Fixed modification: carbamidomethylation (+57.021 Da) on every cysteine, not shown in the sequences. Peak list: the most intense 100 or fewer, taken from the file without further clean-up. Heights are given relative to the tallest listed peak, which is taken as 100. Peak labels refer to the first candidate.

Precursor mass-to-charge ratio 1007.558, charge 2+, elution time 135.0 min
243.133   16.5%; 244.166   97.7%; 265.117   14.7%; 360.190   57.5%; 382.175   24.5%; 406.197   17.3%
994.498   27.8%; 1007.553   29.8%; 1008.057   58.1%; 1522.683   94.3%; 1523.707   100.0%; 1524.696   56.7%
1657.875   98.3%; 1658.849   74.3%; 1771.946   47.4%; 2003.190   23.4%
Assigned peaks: y2 244.166 | b3 382.175 | b9 994.498 | b16 1657.875 | parent++ 1007.553 | parent++ isotope 1008.057
ID: AFYLAQSGRPGPVVVDIPK (toss-up)
Measured neutral mass: 2013.101 Da

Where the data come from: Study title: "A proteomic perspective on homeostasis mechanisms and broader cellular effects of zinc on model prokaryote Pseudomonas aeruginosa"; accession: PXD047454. Derived from Pseudomonas aeruginosa PAO1. Sample details: material: cells; medium: M9 minimal medium; time: 16 h (mid-log phase). Protein cleavage by trypsin. The data come from Q Exactive.